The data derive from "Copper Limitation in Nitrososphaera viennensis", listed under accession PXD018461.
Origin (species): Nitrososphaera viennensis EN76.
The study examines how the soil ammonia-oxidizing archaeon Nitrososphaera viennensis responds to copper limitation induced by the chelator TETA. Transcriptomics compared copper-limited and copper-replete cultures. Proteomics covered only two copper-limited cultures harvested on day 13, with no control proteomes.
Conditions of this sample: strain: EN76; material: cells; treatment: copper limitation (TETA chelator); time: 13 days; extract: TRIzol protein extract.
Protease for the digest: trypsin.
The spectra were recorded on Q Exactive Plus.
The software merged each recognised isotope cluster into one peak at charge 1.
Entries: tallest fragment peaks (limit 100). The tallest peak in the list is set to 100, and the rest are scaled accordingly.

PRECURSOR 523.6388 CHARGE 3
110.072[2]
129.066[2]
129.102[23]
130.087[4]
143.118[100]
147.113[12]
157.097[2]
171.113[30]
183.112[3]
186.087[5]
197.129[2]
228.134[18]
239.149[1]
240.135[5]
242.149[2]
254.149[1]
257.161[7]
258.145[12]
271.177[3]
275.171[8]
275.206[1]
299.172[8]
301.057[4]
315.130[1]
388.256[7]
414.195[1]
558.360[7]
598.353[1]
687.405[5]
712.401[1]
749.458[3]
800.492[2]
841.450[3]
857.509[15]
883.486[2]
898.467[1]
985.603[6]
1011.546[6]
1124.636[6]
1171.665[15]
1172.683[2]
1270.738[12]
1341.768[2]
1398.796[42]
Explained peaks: 147.11 is y1, 275.17 is y2, 388.26 is y3, 558.36 is y5, 687.41 is y6, 800.49 is y7, 857.51 is y8, 985.60 is y9, 1171.67 is y11, 1270.74 is y12, 1341.77 is y13, 1398.80 is y14, 171.11 is b2, 228.13 is b3, 299.17 is b4, 712.40 is b8, 1011.55 is b11, 129.10 is y1-H2O, 130.09 is y1-NH3, 257.16 is y2-H2O, 258.15 is y2-NH3, 143.12 is a2, 271.18 is a4, 129.07 is GA internal, 157.10 is VG internal, 242.15 is LQ internal
First choice: AVGAVGEKGLEGLLQK
P(correct): 99%
Calculated mass: 1567.8934 Da; Intensity explained: 89%; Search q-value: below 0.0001; Precursor neutral mass: 1567.895 Da; Residues whose order the peaks leave open: A1-V2, G6-E7, G12-L13